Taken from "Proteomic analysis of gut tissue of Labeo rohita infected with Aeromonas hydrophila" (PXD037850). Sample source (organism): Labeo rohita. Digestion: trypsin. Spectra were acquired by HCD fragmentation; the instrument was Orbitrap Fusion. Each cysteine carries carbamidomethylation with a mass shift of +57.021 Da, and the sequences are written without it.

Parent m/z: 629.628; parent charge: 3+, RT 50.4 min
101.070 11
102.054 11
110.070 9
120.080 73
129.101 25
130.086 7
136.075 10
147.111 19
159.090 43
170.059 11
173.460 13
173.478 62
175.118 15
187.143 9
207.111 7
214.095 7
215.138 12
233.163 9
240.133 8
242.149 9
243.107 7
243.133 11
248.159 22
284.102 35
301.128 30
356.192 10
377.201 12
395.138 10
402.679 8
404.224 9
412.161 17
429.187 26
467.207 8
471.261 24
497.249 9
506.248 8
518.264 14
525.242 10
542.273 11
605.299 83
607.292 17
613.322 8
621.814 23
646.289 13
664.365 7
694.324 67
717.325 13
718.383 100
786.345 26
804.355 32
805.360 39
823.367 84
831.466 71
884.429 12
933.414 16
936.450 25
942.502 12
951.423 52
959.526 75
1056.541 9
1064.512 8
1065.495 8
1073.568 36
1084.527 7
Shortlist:
  KMEQEASFLESTEETK | 0.99
Modifications: none; Theoretical neutral mass: 1885.8615 Da; Explained intensity: 41%; Neutral mass: 1885.862 Da; Order not fixed by the main ion series: K1-E5
Peak annotations:
y1	147.111
y2	248.159
y3	377.201
y4	506.248
y5	607.292
y6	694.324
y7	823.367
y8	936.450
y9++	542.273
b5	646.289
b6	717.325
b7	804.355
b7++	402.679
b8	951.423
b9	1064.512
y1-H2O	129.101
y1-NH3	130.086
y7-H2O	805.360
y9-H2O	1065.495
b7-H2O	786.345
b8-H2O	933.414
b8-H2O++	467.207
imm Q	101.070
imm E	102.054
imm F	120.080
Probably mixed in: WNQLLSNSAAR [z=2] - y1 175.118, b2 301.128, y4 404.224, b3 429.187, y5 518.264, y6 605.299, y7 718.383, y8 831.466, y9 959.526, y10 1073.568